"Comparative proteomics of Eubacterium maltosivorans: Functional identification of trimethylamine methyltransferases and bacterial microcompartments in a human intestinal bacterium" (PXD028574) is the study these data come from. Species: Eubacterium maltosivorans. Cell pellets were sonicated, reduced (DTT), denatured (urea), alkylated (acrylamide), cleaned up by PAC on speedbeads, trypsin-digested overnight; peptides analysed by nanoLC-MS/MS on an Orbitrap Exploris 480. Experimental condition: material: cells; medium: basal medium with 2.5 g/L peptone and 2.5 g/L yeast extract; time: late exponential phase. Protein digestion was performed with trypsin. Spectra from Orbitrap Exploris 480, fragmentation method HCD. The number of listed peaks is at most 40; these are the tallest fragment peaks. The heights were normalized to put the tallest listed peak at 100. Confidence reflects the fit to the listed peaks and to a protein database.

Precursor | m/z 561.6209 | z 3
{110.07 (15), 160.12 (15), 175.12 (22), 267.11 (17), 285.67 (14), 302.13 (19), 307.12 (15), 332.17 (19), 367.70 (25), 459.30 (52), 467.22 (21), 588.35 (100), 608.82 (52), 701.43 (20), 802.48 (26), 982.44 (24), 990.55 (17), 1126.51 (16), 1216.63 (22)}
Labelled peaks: imm(H) at 110.07 | y1 at 175.12 | int(EH) at 267.11 | y5-H2O 2+ at 285.67 | y4 at 459.30 | b4 at 467.22 | y5 at 588.35 | y11 2+ at 608.82 | y6 at 701.43 | y7 at 802.48 | b9 at 982.44 | y9 at 990.55 | y11 at 1216.63
Potential peptides: {"VTEHPEGMTIEGVKR": "confident, 99%"}
Mods: none; Chemical formula: C71H119N21O24S; Bond coverage: 7 of 14; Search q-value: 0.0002; Protein: 3-phosphoshikimate 1-carboxyvinyltransferase (aroA, A0A4P9CBH4); Neutral mass: 1681.841 Da; Order taken from the database: V1-H4, P5-E6, G7-M8, G12-K14